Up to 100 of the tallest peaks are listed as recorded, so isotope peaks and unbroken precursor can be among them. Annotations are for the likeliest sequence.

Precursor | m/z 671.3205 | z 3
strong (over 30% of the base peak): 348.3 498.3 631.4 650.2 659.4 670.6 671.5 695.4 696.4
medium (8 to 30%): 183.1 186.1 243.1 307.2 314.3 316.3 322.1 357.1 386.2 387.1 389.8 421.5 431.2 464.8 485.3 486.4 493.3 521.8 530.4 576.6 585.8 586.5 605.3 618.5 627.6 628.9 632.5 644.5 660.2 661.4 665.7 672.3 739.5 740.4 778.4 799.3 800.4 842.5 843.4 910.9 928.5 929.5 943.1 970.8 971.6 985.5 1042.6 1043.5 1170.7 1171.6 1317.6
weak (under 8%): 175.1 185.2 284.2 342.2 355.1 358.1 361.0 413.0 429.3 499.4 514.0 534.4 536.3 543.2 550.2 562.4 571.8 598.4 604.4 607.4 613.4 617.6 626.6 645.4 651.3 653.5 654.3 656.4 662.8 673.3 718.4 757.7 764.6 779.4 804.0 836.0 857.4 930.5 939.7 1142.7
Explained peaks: 175.1 y1+, 186.1 b3+, 243.1 b4+, 314.3 a5+, 322.1 y2+, 342.2 b5+, 348.3 y5++, 464.8 b10++, 485.3 y3+, 493.3 b11++, 498.3 b6+, 499.4 b6+ isotope, 521.8 b12++, 585.8 b13++, 607.4 y10++, 628.9 y17+++, 659.4 b14++, 665.7 precursor-H2O+++, 695.4 y5+, 696.4 y5+ isotope, 764.6 b16++, 799.3 b9+, 800.4 b9+ isotope, 836.0 y14++, 842.5 y6+, 843.4 y6+ isotope, 928.5 b10+, 929.5 b10+ isotope, 985.5 b11+, 1042.6 b12+, 1043.5 b12+ isotope, 1170.7 b13+, 1171.6 b13+ isotope, 1317.6 b14+
Ranking:
- AGGGVRPGFEGGQM[Oxidation]PLYM[Oxidation]R - very strong, 99%
Calculated monoisotopic mass: 2010.9404 Da | Explained intensity: 43% | Bond coverage: 14 of 18 | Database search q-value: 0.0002 | Protein match: Large ribosomal subunit protein uL15 (rplO, B8I7Z8) | Organism: Ruminiclostridium cellulolyticum | Neutral mass: 2010.940 Da | Stretches of unproven order: A1-G2, P7-F9, P15-L16

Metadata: Experimental condition: organism: Ruminiclostridium cellulolyticum + Desulfovibrio vulgaris + Methanospirillum hungatei + Methanosaeta concilii; strain: H10 + Hildenborough + JF-1 + GP6; material: cells (quad-culture cell pellet); medium: modified VM medium with 10 g/L cellulose. Proteins were proteolysed with trypsin. Acquired on LTQ Orbitrap Elite with HCD. Fragment m/z values are accurate only to about 0.5.